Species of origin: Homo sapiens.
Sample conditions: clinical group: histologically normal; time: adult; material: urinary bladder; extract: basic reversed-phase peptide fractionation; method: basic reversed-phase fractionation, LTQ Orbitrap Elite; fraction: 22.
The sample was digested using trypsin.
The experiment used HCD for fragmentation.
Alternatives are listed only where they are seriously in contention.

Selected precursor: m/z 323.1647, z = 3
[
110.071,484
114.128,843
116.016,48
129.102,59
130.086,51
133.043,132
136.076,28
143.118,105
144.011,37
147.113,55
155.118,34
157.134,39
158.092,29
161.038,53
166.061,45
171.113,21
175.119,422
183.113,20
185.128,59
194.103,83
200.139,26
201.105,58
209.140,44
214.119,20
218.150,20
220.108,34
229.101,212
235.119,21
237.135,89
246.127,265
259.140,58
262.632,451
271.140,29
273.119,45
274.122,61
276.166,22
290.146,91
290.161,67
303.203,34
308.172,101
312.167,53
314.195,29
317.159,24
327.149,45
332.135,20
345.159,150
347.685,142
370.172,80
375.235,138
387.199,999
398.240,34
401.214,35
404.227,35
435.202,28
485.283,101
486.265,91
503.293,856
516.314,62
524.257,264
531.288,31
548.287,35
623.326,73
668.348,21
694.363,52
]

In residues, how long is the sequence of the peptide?
A total of 8 residues.

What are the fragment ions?
175.119 y1 +R
290.146 y2 +D
387.199 y3 +P
194.103 y3++
524.257 y4 +H
262.632 y4++
623.326 y5 +V
312.167 y5++
694.363 y6 +A
347.685 y6++
404.227 y7++ +L
274.122 b2 +C(cam)L
345.159 b3 +A
158.092 y1-NH3
273.119 y2-NH3
370.172 y3-NH3
327.149 b3-H2O
133.043 a1
246.127 a2
317.159 p-H2O+++
143.118 internal AV-CO
157.134 internal LA-CO
171.113 internal AV
185.128 internal LA
209.140 internal VH-CO
235.119 internal HP
237.135 internal VH
308.172 internal AVH
110.071 imm(H)

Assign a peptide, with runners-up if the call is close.
C(cam)LAVHPDR, probability 0.99

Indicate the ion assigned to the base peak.
Peak m/z 387.199 -> y3: the last 3 residues (PDR), charge 1+.

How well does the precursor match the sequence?
Against the calculated m/z of 323.1641, the error is +1.8 ppm.